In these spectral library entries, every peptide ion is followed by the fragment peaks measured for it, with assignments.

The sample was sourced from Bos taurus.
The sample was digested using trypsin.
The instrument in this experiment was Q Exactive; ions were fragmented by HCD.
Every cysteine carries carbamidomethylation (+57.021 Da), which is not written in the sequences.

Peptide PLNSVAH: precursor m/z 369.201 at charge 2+
143.118   9
147.113   24
156.077   84 <y(1)>
173.128   18
175.119   9
183.149   89 <a(2)>
187.144   100
199.180   9
201.124   8
209.103   7 <y(2)-H2O>
211.144   23 <b(2)>
215.140   10
215.891   31
223.155   9
227.114   53 <y(2)>
231.112   11
251.150   11
260.198   17
263.070   16
301.150   13 <int NSV>
303.990   9
304.162   8
325.188   12 <b(3)>
326.182   7 <y(3)>
327.078   9
343.233   8
372.189   7 <int NSVA>
376.153   8
407.232   8
413.213   12 <y(4)>
458.261   39
460.253   20
509.206   11
512.284   13
522.260   57
527.258   42 <y(5)>
536.275   8
571.346   11
635.345   16
640.341   36 <y(6)>
Probability: 0.99

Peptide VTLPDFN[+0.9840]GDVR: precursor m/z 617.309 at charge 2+
141.102   14
143.118   13
147.112   27
157.134   20
159.092   21
173.128   32 <a(2)>
175.119   20 <y(1)>
183.113   36 <b(2)-H2O>
185.129   24
187.145   11 <int TL-CO>
201.123   40 <b(2)>
213.087   15 <int PD>
215.139   14 <int TL>
215.814   83
229.119   13
230.077   20
237.123   12
243.134   13
244.094   11
274.187   62 <y(2)>
296.196   18 <b(3)-H2O>
303.991   21
446.234   15 <y(4)>
460.708   59 <y(8)^2>
522.268   12
561.258   11 <y(5)>
601.326   16
647.822   14
698.288   13
704.361   11
708.335   35 <y(6)>
712.842   13
778.409   12
823.362   17 <y(7)>
840.914   15
848.419   16
855.438   19
920.409   100 <y(8)>
1033.506   18 <y(9)>
1051.558   21
Probability: 0.99